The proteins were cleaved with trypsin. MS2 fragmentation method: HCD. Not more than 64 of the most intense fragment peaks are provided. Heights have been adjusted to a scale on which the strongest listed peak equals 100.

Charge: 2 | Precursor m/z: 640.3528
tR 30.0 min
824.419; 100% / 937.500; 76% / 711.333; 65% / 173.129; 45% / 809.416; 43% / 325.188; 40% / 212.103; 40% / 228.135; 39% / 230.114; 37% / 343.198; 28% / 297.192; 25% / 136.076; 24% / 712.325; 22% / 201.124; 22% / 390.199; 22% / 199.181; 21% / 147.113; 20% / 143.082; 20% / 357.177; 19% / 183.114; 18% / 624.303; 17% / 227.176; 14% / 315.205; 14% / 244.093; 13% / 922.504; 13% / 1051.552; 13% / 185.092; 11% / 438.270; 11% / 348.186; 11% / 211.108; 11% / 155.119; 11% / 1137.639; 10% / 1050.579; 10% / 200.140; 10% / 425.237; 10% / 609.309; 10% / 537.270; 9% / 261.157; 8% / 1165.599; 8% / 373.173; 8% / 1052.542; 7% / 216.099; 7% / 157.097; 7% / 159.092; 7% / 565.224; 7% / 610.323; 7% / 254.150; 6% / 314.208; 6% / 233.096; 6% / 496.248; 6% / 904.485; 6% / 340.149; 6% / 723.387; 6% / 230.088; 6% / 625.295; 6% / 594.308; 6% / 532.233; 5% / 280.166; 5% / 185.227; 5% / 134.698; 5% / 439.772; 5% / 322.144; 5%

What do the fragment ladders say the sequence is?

In neutral form, the 2+ precursor at m/z 640.3528 has a mass of 1278.691 Da.

y ladder, starting at 19.018 for water plus a proton, read from the C-terminus:
y1 147.113: +128.095 = K
y3 390.199: +243.086 = possibly D + Q, or E + N, or G + W
y4 537.270: +147.071 = F
y5 624.303: +87.033 = S
y6 711.333: +87.030 = S
y7 824.419: +113.086 = L/I
y8 937.500: +113.081 = L/I
y9 1050.579: +113.079 = L/I
From the end of the y ladder to the whole peptide (MH+): 229.12 = possibly Q + T

In the b series, reading runs from the N-terminus and begins at a proton (1.007):
b2 143.082: +142.075 = tentatively A + A
b3 230.114: +87.032 = S
b4 343.198: +113.084 = L/I

These steps get as far as [142.075 Da]SLLLSSF[243.086 Da]K, leaving the gaps open. Leu and Ile weigh the same, so both are written L.

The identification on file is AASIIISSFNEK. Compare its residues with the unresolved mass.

The gap of 142.075 is AA, calculated 142.074.
The gap of 243.086 is NE, calculated 243.086.
Its calculated mass is 1278.682 Da, and the precursor gives 1278.691.

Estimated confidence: 0.99
Fragment matches: 824.419 [y7+], 937.500 [y8+], 711.333 [y6+], 173.129 [internal SI-CO], 325.188 [b4-H2O+], 212.103 [b3-H2O+], 230.114 [b3+], 343.198 [b4+], 201.124 [internal SI], 390.199 [y3+], 199.181 [internal II-CO], 147.113 [y1+], 143.082 [b2+], 183.114 [internal SI-H2O], 624.303 [y5+], 227.176 [internal II], 315.205 [a4+], 244.093 [internal NE], 438.270 [b5-H2O+], 1050.579 [y9+], 537.270 [y4+], 373.173 [y3-NH3+], 216.099 [internal NE-CO], 314.208 [internal SII]